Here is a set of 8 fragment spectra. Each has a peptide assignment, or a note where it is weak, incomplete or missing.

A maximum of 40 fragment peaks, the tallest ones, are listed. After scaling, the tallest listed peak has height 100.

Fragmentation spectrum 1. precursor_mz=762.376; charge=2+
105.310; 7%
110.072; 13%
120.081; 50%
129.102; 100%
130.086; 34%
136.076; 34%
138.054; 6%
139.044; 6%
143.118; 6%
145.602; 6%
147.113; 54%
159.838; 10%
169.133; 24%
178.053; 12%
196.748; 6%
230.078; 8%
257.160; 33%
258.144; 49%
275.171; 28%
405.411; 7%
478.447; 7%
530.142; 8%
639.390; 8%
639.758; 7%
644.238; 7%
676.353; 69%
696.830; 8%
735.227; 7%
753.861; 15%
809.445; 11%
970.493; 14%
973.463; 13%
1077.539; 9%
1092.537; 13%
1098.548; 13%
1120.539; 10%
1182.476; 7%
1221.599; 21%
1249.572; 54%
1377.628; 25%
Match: no peptide assigned
Observed mass: 1522.737 Da

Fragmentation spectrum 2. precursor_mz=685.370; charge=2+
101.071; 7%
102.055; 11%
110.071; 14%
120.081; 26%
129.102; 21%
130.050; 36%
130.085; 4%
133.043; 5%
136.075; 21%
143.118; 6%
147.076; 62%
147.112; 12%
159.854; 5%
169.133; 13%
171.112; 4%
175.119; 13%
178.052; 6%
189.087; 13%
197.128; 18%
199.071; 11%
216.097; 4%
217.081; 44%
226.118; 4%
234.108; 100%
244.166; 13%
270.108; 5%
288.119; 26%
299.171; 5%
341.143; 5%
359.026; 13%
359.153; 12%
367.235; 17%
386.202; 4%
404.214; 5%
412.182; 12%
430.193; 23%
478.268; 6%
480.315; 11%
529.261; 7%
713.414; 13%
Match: SEAAAVQPVIGISQ
Reliability: 0.99
Chemical formula: C59H100N16O21 | Calculated monoisotopic mass: 1368.7249 Da | Cleavages seen: 9 of 13 | Protein's organism: Homo sapiens | Observed mass: 1368.725 Da
Fragment annotation:
147.076  y1
234.108  y2
404.214  y4
713.414  y7
217.081  b2
288.119  b3
359.153  b4
430.193  b5
529.261  b6
130.050  y1-17
216.097  y2-18
386.202  y4-18
199.071  b2-18
270.108  b3-18
341.143  b4-18
412.182  b5-18
189.087  a2
143.118  internal-AV-28
169.133  internal-PV-28
171.112  internal-AV
197.128  internal-PV
226.118  internal-QP
299.171  internal-AVQ
367.235  internal-PVIG
480.315  internal-PVIGI
101.071  immonium Q
102.055  immonium E

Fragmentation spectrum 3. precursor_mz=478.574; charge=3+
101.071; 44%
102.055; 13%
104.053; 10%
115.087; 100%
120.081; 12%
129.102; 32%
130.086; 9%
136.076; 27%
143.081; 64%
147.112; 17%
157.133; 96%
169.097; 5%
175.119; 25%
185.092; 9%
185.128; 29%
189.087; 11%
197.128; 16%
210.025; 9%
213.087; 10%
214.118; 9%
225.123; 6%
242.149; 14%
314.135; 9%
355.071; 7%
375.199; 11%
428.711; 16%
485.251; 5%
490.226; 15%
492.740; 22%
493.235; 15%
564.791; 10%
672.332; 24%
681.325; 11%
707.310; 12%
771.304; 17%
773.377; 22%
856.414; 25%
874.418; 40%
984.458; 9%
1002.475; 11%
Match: no reliable match
Observed mass: 1432.700 Da

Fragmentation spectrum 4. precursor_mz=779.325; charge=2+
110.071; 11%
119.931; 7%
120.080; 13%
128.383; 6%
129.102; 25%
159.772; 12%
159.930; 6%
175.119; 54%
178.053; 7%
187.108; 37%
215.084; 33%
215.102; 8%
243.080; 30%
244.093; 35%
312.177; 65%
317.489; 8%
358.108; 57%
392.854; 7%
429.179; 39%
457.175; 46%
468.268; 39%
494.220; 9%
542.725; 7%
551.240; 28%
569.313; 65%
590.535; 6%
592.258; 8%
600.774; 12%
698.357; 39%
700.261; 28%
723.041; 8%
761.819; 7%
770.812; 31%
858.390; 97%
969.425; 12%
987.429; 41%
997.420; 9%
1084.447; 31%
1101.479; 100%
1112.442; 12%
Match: C(+39.99)VDVNEC(+57.02)ETGVHR
Reliability: 0.75
Observed mass: 1556.635 Da
Fragment annotation:
175.119  y1
312.177  y2
468.268  y4
569.313  y5
698.357  y6
858.390  y7
987.429  y8
494.220  y8^2
1101.479  y9
551.240  y9^2
600.774  y10^2
243.080  b2
358.108  b3
457.175  b4
700.261  b6
969.425  y8-18
1084.447  y9-17
542.725  y9-17^2
592.258  y10-17^2
215.084  a2
429.179  a4
770.812  precursor-17^2
187.108  internal-VD-28
215.102  internal-VD
244.093  internal-NE
110.071  immonium H

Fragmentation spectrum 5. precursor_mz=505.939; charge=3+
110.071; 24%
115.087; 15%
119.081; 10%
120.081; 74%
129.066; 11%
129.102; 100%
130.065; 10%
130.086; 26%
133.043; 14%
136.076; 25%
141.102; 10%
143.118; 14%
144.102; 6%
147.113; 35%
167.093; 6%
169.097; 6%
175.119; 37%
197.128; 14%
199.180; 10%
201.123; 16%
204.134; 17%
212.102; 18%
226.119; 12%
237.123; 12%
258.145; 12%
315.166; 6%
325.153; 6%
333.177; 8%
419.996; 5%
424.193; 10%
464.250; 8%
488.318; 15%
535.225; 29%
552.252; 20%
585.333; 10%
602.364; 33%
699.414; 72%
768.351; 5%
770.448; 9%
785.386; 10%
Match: QTH(+57.02)QPPAPNSLIR
Reliability: 0.55
Other contenders: (+57.02)-QTHQPPAPNSLIR, probability 0.15
Observed mass: 1514.795 Da
Fragment annotation under the best match:
175.119  y1
488.318  y4
602.364  y5
699.414  y6
770.448  y7
424.193  b3
552.252  b4
325.153  b5^2
585.333  y5-17
212.102  b2-18
535.225  b4-17
315.166  internal-NSL
110.071  immonium H

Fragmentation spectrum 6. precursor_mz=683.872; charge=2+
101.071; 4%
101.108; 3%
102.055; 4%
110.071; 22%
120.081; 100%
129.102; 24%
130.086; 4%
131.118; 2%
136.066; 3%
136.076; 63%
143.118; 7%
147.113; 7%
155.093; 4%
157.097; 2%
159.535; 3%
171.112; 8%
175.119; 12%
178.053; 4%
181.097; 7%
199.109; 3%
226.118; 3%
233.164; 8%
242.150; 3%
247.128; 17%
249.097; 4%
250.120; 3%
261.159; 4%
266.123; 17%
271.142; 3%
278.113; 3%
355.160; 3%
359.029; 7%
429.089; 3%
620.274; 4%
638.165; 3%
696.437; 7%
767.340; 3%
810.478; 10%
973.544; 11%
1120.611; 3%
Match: KQIVAGVNYFLD
Reliability: 0.65
Observed mass: 1365.729 Da
Fragment annotation:
247.128  y2
696.437  b7
810.478  b8
973.544  b9
1120.611  b10
101.108  a1
129.102  internal-GV-28
143.118  internal-VA-28
157.097  internal-GV
171.112  internal-VA
233.164  internal-FL-28
242.150  internal-QI
250.120  internal-NY-28
261.159  internal-FL
271.142  internal-GVN
278.113  internal-NY
101.071  immonium Q
120.081  immonium F
136.076  immonium Y

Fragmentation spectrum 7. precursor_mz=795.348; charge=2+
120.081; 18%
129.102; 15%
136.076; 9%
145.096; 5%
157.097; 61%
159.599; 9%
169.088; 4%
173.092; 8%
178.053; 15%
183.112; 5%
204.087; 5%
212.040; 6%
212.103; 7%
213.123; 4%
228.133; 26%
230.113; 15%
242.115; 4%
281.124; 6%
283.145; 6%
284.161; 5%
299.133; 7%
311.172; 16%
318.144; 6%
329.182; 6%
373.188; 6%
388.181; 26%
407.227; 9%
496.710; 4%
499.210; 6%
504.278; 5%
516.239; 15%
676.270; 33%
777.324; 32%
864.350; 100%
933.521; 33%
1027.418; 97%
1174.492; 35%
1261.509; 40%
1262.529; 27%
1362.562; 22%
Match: VGATSFYSTC(+57.02)QSN(-17.03)GK
Reliability: 0.70
Observed mass: 1588.681 Da
Fragment annotation:
388.181  y4
516.239  y5
676.270  y6
777.324  y7
864.350  y8
1027.418  y9
1174.492  y10
1261.509  y11
1362.562  y12
157.097  b2
228.133  b3
329.182  b4
499.210  y5-17
311.172  b4-18
129.102  a2
145.096  internal-AT-28
173.092  internal-AT
212.103  internal-GAT-18
230.113  internal-GAT
120.081  immonium F
136.076  immonium Y

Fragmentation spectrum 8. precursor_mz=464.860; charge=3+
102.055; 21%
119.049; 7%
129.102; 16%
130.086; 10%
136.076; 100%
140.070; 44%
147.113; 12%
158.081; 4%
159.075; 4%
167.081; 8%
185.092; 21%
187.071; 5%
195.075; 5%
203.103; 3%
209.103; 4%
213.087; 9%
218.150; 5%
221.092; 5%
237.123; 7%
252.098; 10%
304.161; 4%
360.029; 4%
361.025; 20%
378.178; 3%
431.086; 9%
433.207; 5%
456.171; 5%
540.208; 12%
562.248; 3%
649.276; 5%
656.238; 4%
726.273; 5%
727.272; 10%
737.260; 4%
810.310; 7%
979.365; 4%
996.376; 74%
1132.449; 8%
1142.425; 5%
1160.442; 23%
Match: AHGYGEESEEER
Reliability: 0.85
Chemical formula: C56H81N17O25 | Calculated monoisotopic mass: 1391.5590 Da | Cleavages seen: 5 of 11 | Protein's organism: Homo sapiens | Observed mass: 1391.558 Da
Fragment annotation:
304.161  y2
433.207  y3
562.248  y4
649.276  y5
209.103  b2
102.055  immonium E
136.076  immonium Y

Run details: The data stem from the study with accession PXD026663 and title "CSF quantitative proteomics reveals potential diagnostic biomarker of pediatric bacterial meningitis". The biological source of the sample is Homo sapiens. CSF 50 ul, RapigestSF denaturation, DTT reduction, IAM alkylation, overnight trypsin digestion, desalting; nanoLC (EASY-nLC 1000) Q Exactive Plus, 120 min gradient, DDA HCD. The proteins underwent trypsin digestion. These are deconvoluted peaks, so an ion of higher charge, the precursor included, can appear at its 1+ m/z.